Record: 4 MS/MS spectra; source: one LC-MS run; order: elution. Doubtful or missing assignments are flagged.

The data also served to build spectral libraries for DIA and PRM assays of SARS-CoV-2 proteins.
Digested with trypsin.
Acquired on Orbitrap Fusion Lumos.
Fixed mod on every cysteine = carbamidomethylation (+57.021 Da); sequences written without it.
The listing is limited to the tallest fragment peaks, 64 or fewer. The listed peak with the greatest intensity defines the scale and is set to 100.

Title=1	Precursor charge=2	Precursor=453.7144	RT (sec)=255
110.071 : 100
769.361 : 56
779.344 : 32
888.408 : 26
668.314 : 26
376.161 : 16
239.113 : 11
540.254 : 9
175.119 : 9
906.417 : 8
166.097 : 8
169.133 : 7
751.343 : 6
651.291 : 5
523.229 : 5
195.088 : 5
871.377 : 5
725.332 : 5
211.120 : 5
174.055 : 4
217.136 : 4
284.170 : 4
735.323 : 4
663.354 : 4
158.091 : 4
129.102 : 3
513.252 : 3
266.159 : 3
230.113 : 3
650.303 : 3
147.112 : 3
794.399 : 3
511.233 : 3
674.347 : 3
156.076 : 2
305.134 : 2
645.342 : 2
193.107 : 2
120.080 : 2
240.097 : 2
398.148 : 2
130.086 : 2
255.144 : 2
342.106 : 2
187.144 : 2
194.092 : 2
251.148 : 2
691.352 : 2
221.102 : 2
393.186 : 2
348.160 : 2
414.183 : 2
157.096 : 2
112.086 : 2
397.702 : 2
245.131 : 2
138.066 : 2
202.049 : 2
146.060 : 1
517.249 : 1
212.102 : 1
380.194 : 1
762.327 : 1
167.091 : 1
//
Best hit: none found

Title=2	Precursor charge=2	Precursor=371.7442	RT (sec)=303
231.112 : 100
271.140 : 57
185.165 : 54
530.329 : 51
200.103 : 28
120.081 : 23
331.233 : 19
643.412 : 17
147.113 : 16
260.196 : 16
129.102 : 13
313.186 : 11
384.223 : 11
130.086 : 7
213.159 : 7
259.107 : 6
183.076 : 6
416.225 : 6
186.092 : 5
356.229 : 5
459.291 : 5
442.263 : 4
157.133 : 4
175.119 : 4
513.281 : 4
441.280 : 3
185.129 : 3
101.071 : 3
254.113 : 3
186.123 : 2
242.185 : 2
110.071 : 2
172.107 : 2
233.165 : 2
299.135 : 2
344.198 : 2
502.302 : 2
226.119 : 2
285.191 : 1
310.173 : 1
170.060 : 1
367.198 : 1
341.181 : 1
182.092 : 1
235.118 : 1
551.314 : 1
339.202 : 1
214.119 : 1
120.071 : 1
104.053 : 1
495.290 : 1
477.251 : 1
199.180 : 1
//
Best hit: VIAQALK 98%
Interpreted peaks:
147.11  y1 +K
260.20  y2 +L
331.23  y3 +A
459.29  y4 +Q
530.33  y5 +A
643.41  y6 +I
213.16  b2 +VI
129.10  y1-H2O
130.09  y1-NH3
242.19  y2-H2O
441.28  y4-H2O
442.26  y4-NH3
185.17  a2
271.14  int(AQA)
313.19  int(IAQ)
384.22  int(IAQA)
101.07  imm. Q

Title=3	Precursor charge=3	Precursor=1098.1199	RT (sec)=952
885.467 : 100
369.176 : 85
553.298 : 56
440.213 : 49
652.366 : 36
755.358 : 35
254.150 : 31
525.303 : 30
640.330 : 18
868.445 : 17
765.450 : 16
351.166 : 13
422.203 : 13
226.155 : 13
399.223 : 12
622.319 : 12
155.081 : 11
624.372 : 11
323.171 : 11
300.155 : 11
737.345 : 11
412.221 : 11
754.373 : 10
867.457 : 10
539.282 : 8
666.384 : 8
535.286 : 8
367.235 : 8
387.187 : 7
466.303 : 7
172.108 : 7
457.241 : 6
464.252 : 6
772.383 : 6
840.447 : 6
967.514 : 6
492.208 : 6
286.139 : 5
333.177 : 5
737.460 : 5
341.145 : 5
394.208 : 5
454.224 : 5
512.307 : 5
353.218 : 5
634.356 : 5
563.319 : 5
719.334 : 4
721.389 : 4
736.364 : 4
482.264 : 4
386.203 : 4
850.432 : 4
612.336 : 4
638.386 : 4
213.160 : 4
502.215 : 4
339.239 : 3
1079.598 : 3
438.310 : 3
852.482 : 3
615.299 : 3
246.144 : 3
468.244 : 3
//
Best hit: no peptide assigned

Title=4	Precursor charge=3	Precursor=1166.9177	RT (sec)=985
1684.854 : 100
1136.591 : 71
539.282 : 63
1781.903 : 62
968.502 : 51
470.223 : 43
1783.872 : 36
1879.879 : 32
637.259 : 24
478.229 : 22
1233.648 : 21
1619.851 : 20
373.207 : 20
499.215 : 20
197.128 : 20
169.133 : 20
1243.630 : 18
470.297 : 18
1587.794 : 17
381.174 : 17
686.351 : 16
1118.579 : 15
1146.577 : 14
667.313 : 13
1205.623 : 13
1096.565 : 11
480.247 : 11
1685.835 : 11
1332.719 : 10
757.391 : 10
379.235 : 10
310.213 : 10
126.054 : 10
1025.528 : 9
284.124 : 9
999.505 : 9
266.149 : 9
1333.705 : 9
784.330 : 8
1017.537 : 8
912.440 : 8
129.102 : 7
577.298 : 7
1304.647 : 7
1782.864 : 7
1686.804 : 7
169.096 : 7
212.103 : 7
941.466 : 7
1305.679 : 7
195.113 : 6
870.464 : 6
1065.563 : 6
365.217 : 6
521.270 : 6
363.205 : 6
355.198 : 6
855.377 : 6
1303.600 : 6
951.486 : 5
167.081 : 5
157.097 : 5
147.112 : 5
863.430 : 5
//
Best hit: not identified